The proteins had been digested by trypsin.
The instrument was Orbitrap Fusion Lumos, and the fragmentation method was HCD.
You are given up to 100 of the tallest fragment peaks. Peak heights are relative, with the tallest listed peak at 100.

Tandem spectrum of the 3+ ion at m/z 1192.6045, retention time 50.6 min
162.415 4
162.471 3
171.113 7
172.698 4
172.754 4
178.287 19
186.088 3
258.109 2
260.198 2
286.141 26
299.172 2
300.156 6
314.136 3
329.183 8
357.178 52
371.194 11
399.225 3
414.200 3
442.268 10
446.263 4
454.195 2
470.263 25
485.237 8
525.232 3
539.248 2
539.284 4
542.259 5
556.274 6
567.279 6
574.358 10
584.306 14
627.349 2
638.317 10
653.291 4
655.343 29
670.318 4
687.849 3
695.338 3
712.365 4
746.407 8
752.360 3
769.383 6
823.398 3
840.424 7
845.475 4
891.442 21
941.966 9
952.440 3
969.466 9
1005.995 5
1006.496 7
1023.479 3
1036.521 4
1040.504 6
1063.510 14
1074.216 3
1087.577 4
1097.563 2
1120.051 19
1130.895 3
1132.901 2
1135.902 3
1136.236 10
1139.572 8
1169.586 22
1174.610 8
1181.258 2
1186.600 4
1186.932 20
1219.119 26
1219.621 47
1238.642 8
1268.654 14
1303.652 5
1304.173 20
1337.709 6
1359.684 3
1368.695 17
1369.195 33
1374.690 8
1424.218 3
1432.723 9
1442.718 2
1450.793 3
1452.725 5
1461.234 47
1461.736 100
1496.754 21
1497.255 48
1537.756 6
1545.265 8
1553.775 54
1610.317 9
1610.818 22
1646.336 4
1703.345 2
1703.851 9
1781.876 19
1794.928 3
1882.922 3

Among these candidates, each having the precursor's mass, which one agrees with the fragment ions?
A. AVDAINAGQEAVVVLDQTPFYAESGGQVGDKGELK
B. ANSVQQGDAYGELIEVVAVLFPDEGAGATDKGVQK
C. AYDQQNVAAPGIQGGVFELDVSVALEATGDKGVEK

AVDAINAGQEAVVVLDQTPFYAESGGQVGDKGELK, candidate A. Matching the b and y ions to the spectrum gives 45 for A, 2 for B and 1 for C.

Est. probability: 99%
Annotated peaks: 171.11: b2 | 186.09: internal-NA | 258.11: internal-QE | 260.20: y2 | 286.14: b3 | 299.17: internal-AIN | 300.16: internal-DAI | 329.18: a4 | 357.18: b4 | 399.23: internal-VDAI | 414.20: internal-DAIN | 442.27: a5 | 446.26: y4 | 470.26: b5 | 567.28: b6-NH3 | 574.36: y5 | 584.31: b6 | 627.35: a7 | 638.32: b7-NH3 | 655.34: b7 | 687.85: y14++ | 695.34: b8-NH3 | 712.37: b8 | 746.41: y7 | 769.38: y15++ | 823.40: b9-NH3 | 840.42: b9 | 845.48: y8 | 891.44: y17++ | 941.97: y18++ | 952.44: b10-NH3 | 969.47: b10 | 1006.00: y19++ | 1006.50: y19++ M+1 | 1023.48: b11-NH3 | 1040.50: b11 | 1063.51: y20++ | 1087.58: y11 | 1097.56: y32+++ | 1120.05: y21++ | 1135.90: y33+++ | 1136.24: y33+++ M+1 | 1139.57: b12 | 1169.59: y22++ | 1174.61: y12 | 1186.60: precursor-H2O+++ | 1186.93: precursor-NH3+++ | 1219.12: y23++ | 1219.62: y23++ M+1 | 1238.64: b13 | 1268.65: y24++ | 1303.65: y13 | 1304.17: y25++ | 1337.71: b14 | 1359.68: y26-H2O++ | 1368.70: y26++ | 1369.20: y26++ M+1 | 1374.69: y14 | 1424.22: y27-NH3++ | 1432.72: y27++ | 1450.79: b15 | 1452.73: y28-NH3++ | 1461.23: y28++ | 1461.74: y28++ M+1 | 1496.75: y29++ | 1497.26: y29++ M+1 | 1537.76: y15 | 1545.27: y30-NH3++ | 1553.78: y30++ | 1610.32: y31++ | 1610.82: y31++ M+1 | 1703.35: y33++ | 1703.85: y33++ M+1 | 1781.88: y17 | 1794.93: b18 | 1882.92: y18